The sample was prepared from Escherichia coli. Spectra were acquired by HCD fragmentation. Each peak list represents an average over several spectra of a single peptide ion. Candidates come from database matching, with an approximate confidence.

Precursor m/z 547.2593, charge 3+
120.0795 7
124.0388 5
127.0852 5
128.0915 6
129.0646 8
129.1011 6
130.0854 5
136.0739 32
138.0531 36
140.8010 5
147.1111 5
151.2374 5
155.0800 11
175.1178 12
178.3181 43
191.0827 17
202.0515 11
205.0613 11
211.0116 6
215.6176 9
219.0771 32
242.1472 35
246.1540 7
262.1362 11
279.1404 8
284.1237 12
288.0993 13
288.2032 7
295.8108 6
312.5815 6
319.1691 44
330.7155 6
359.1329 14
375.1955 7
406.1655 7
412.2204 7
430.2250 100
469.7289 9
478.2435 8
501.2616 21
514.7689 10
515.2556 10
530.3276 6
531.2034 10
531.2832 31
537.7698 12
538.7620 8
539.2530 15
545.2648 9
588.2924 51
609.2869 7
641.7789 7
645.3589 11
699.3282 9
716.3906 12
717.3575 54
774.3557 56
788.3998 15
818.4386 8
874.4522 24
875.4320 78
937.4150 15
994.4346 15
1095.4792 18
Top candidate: GAIVGM(ox)TGYGESAPADK (99%)
PTMs: oxidation on M6; Elemental formula: C69H110N18O26S; Theoretical neutral mass: 1638.7559 Da; Share of listed intensity explained: 40%; Backbone bonds with an ion: 11 of 16; Protein: Transketolase 2 (tktB, P33570); Organism: Escherichia coli; Stretches of unproven order: G1-A2, V4-M6, G10-E11, P14-A15
Ion assignments: b2 (129.0646); y1-H2O (129.1011); y1-NH3 (130.0854); immonium Y (136.0739); y1 (147.1111); internal GM(ox) (205.0613); y4^2+ (215.6176); b3 (242.1472); y2 (262.1362); internal PAD (284.1237); y4-H2O (412.2204); y4 (430.2250); y5 (501.2616); b6 (545.2648); y6 (588.2924); y7-H2O (699.3282); y8 (774.3557); y9 (937.4150); y10 (994.4346); y11 (1095.4792)